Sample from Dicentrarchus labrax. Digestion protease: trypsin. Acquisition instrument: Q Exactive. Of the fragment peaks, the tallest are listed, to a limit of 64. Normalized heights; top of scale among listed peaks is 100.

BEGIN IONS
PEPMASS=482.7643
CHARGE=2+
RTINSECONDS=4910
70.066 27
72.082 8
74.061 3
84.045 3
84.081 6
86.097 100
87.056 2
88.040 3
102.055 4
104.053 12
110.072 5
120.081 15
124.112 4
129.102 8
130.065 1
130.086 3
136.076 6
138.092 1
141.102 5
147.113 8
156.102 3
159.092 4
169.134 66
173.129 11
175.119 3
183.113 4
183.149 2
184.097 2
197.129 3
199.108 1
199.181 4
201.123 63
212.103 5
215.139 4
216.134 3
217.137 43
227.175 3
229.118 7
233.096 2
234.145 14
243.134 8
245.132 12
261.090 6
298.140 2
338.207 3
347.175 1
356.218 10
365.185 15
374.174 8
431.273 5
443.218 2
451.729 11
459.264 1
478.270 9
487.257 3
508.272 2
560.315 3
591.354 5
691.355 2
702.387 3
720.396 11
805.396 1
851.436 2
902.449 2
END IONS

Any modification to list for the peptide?
Nope.

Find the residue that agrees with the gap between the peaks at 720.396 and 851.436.
The spacing comes out at 131.040. That corresponds to methionine (M), residue mass 131.040.

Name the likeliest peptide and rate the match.
LMEILMSK, probability 99%

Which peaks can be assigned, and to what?
147.11 y1 | 234.15 y2 | 365.19 y3 | 478.27 y4 | 591.35 y5 | 720.40 y6 | 851.44 y7 | 245.13 b2 | 374.17 b3 | 487.26 b4 | 129.10 y1-H2O | 130.09 y1-NH3 | 216.13 y2-H2O | 347.18 y3-H2O | 702.39 y6-H2O | 217.14 a2 | 459.26 a4 | 199.18 IL-CO internal | 215.14 EI-CO internal | 227.18 IL internal | 233.10 ME-CO internal | 243.13 EI internal | 261.09 ME internal | 338.21 EIL-H2O internal | 356.22 EIL internal | 84.05 imm E-H2O | 84.08 imm K-NH3 | 86.10 imm L/I | 102.06 imm E | 104.05 imm M
Probable co-eluting peptide: DLSLLPNMEAGRK (3+, m/z 481.93): 229.12 b2 | 431.27 y4 | 560.32 y5 | 691.36 y6 | 805.40 y7 | 902.45 y8